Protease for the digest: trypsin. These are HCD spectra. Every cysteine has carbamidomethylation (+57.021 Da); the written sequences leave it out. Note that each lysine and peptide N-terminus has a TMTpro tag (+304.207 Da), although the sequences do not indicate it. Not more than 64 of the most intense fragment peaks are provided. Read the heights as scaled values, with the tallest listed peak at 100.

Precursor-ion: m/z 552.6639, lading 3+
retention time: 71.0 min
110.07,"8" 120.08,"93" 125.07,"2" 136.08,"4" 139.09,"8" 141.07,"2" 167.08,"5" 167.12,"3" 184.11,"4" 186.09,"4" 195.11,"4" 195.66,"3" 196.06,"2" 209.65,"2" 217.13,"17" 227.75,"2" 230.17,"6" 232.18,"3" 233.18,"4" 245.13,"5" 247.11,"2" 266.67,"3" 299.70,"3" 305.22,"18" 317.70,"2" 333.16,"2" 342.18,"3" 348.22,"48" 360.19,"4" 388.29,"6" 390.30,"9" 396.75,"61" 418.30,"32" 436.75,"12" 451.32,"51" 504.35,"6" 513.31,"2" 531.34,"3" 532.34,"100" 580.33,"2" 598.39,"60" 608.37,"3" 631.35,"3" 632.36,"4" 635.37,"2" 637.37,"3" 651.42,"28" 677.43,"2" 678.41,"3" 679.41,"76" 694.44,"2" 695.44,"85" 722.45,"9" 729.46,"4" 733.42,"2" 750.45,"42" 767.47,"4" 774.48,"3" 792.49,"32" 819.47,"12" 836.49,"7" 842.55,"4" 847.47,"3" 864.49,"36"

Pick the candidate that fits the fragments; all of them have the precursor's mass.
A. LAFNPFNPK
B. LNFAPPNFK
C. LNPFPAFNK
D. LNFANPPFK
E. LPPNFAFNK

The answer is D. Count the b and y ions that match: 3 for A, 7 for B, 3 for C, 12 for D and 2 for E.

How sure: high
Peak identities: {"immonium F": 120.08, "internal PP-CO": 167.12, "internal AN": 186.09, "internal PP": 195.11, "internal PF-CO": 217.13, "internal PF": 245.13, "y_2^2+": 299.70, "whole tag": 305.22, "internal NFA": 333.16, "internal PPF": 342.18, "y_3^2+": 348.22, "a_1": 390.30, "y_4^2+": 396.75, "b_1": 418.30, "y_1": 451.32, "a_2": 504.35, "b_2": 532.34, "y_2": 598.39, "a_3": 651.42, "y_3-H2O": 677.43, "b_3": 679.41, "y_3": 695.44, "a_4": 722.45, "b_4-NH3": 733.42, "b_4": 750.45, "y_4-H2O": 774.48, "y_4": 792.49, "a_5": 836.49, "b_5-NH3": 847.47, "b_5": 864.49}